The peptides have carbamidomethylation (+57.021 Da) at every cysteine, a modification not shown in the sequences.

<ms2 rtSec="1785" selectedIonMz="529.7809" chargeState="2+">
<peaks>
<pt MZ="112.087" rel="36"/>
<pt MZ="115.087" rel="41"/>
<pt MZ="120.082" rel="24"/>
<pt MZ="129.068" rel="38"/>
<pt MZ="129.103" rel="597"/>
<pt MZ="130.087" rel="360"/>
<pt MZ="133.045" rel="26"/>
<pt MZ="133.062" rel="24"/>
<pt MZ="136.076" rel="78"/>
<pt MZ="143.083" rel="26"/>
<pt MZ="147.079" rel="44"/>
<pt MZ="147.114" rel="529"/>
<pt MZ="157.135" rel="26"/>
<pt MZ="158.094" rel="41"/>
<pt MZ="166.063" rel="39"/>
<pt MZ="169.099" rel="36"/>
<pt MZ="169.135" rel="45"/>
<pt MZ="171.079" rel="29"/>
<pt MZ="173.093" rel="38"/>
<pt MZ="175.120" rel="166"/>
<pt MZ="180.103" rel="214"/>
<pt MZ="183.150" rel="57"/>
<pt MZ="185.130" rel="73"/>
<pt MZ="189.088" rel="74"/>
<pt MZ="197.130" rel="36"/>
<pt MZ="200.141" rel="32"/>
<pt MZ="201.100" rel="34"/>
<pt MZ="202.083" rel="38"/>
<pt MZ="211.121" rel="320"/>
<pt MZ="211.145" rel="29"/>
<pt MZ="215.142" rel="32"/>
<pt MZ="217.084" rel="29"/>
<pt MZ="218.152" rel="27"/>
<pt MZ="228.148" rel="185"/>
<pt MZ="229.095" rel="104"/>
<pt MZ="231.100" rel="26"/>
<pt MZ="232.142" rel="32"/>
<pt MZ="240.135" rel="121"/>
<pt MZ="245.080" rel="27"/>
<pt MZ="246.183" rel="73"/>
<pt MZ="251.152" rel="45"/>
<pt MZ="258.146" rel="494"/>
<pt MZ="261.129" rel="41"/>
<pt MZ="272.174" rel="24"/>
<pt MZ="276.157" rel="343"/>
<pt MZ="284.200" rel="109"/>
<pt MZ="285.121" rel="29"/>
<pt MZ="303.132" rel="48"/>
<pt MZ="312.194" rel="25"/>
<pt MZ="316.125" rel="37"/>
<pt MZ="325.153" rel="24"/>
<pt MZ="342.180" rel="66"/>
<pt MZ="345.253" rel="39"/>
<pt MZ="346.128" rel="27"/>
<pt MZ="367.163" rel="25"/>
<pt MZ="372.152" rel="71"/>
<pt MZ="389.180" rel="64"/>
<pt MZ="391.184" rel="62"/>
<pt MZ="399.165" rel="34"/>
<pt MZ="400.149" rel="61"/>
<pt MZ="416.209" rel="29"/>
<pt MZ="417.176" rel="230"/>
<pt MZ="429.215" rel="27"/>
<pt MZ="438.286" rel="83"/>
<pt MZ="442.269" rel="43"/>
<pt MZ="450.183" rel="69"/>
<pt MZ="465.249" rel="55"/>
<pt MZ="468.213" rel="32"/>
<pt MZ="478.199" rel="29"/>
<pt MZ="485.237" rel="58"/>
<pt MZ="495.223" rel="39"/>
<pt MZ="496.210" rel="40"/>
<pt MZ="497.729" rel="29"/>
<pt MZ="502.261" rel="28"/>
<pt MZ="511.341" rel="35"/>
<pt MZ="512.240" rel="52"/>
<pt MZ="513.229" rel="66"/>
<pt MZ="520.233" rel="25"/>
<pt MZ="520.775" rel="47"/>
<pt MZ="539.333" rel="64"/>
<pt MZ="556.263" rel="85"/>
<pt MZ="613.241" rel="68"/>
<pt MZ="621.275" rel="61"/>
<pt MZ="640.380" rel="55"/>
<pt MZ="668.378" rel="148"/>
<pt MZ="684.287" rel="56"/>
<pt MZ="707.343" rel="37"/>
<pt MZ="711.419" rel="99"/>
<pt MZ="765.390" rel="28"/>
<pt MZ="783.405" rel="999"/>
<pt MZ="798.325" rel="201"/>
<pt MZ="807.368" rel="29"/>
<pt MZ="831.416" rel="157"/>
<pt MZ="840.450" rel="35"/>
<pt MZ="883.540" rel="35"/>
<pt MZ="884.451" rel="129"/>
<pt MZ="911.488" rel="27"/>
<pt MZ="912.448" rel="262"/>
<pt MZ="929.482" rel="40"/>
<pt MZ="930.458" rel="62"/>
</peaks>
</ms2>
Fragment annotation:
ion	m/z
y1	147.11
y2	276.16
y3	391.18
y4	520.23
y5	621.28
y7	831.42
y7(2+)	416.21
b2	228.15
b4	438.29
b5	539.33
b6	668.38
b7	783.41
b8	912.45
y1-H2O	129.10
y1-NH3	130.09
y2-H2O	258.15
b2-NH3	211.12
b7-H2O	765.39
a5	511.34
a6	640.38
a8	884.45
precursor-H2O(2+)	520.78
int(PI-CO)	183.15
int(IT-H2O)	197.13
int(PI)	211.15
int(IT)	215.14
int(ED-CO)	217.08
int(TE)	231.10
int(ED)	245.08
int(PIT)	312.19
int(TED)	346.13
int(PITED)	556.26
immonium R-NH3	112.09
Sequence: ARPITEDEK, firm, 99%
Modified residues: none
Elemental formula: C44H75N13O17
Calculated mass: 1057.5404 Da
Mass error: +6.5 ppm
Backbone bonds with an ion: 6 of 8
Organism: Bombyx mori
Measured neutral mass: 1057.547 Da
Peptide ends: one end was not made by the enzyme

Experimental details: The sample was obtained from Bombyx mori. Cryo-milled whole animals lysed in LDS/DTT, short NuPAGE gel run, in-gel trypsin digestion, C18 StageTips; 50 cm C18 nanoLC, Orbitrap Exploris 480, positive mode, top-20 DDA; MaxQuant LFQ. Proteins were digested with trypsin. Data were collected with HCD fragmentation on Orbitrap Exploris 480.